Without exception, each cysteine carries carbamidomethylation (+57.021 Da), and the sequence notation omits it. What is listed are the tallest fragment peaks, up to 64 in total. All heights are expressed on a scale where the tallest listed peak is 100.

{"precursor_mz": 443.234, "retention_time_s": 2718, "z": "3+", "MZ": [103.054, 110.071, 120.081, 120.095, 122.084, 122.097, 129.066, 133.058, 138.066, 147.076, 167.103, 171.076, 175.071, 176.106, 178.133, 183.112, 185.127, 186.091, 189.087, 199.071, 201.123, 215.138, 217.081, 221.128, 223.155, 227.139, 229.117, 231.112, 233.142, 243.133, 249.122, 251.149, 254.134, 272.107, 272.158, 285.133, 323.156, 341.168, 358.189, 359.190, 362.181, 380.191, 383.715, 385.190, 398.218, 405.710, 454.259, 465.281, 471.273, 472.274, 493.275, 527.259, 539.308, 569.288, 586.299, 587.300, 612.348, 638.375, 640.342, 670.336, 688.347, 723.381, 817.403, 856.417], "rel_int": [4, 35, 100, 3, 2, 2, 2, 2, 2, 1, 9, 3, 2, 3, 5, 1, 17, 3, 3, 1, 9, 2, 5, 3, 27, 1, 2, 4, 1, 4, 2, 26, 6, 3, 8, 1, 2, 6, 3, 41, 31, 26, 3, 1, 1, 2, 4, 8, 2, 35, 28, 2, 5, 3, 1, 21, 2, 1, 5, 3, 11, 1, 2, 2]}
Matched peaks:
185.127,y1
272.158,y2
359.190,y3
472.274,y4
587.300,y5
688.347,y6
251.149,b2
380.191,b3
493.275,b4
640.342,b5
856.417,b7
454.259,y4-H2O
569.288,y5-H2O
670.336,y6-H2O
817.403,y7-H2O
233.142,b2-H2O
362.181,b3-H2O
723.381,b6-H2O
223.155,a2
465.281,a4
612.348,a5
147.076,int(SS-CO)
175.071,int(SS)
183.112,int(LS-H2O)
189.087,int(TD-CO)
199.071,int(TD-H2O)
201.123,int(LS)
215.138,int(IE-CO)
217.081,int(TD)
221.128,int(FT-CO)
229.117,int(DL)
231.112,int(FT-H2O)
243.133,int(IE)
249.122,int(FT)
110.071,immonium H
120.081,immonium F
Best hit: HIEIFTDLSSR(+10.01) - 0.99
Modified residues: a heavy SILAC label on R11
Chemical formula: C52[13C]6H92N12[15N]4O19
Backbone bonds with an ion: 9 of 10
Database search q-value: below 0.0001

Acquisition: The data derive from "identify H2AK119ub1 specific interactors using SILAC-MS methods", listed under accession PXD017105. Sampled organism(s): Homo sapiens. The sample: strain: HEK293T; material: nuclear extract pull-down; extract: mononucleosome pull-down, in-gel digest; bait: H2AK119ub1 mononucleosome and unmodified H2A mononucleosome mixed. Digestion protease: trypsin. These are HCD spectra acquired on Q Exactive.